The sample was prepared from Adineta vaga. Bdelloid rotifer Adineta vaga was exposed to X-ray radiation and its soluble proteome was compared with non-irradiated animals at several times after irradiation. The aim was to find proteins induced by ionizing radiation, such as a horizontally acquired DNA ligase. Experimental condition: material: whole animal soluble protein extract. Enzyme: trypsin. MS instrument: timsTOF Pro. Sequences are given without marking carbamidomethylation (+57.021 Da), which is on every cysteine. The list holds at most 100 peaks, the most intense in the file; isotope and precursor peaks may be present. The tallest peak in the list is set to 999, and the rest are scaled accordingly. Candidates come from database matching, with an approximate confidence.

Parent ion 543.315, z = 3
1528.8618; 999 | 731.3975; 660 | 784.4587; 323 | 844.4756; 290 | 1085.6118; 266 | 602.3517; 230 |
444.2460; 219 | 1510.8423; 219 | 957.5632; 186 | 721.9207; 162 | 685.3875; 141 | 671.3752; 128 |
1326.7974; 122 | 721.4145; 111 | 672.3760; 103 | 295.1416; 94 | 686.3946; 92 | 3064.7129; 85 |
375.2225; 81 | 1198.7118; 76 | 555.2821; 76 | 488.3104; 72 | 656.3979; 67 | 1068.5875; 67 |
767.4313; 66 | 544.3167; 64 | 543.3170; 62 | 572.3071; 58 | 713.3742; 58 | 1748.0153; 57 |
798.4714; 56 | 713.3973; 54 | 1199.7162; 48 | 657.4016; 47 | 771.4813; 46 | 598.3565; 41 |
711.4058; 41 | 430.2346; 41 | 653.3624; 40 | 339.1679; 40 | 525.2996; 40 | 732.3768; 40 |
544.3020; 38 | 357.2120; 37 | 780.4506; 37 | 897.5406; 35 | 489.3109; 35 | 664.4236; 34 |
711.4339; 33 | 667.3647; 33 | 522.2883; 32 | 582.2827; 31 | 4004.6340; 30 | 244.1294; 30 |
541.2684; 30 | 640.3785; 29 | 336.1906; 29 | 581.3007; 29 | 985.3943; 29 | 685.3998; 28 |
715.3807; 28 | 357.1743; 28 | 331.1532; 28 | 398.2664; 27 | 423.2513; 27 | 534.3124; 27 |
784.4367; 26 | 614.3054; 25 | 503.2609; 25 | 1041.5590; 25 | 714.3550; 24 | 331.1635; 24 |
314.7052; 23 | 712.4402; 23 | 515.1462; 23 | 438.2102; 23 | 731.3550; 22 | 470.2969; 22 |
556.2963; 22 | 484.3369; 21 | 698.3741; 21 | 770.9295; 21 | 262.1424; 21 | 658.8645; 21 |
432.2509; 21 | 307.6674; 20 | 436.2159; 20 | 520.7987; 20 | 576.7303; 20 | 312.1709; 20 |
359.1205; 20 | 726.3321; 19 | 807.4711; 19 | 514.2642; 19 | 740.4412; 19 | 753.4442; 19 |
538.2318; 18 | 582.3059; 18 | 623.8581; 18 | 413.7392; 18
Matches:
#1 VSDKIQLIENLLDK - 99%
Modified residues: none | Matched intensity: 69% | Cleavages seen: 12 of 13 | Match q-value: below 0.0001 | Observed mass: 1626.923 Da | Residues the ladder does not order: D13-K14
Identified fragments:
y2-H2O 244.1294
y2 262.1424
internal-SDK 331.1635
b6²⁺ 336.1906
y3-H2O 357.2120
y3 375.2225
y7-H2O²⁺ 413.7392
b4 430.2346
internal-SDKI 444.2460
y4-H2O 470.2969
y4 488.3104
y4 isotope 489.3109
b5-H2O 525.2996
y9-H2O²⁺ 534.3124
parent³⁺ 543.3170
y5 602.3517
b6-H2O 653.3624
b6 671.3752
b6 isotope 672.3760
y6-H2O 713.3742
y6-NH3 714.3550
y12²⁺ 721.4145
y12²⁺ isotope 721.9207
y6 731.3975
b7-NH3 767.4313
b7 784.4587
y7 844.4756
b8 897.5406
y8 957.5632
y9-NH3 1068.5875
y9 1085.6118
y10 1198.7118
y10 isotope 1199.7162
y11 1326.7974
y13-H2O 1510.8423
y13 1528.8618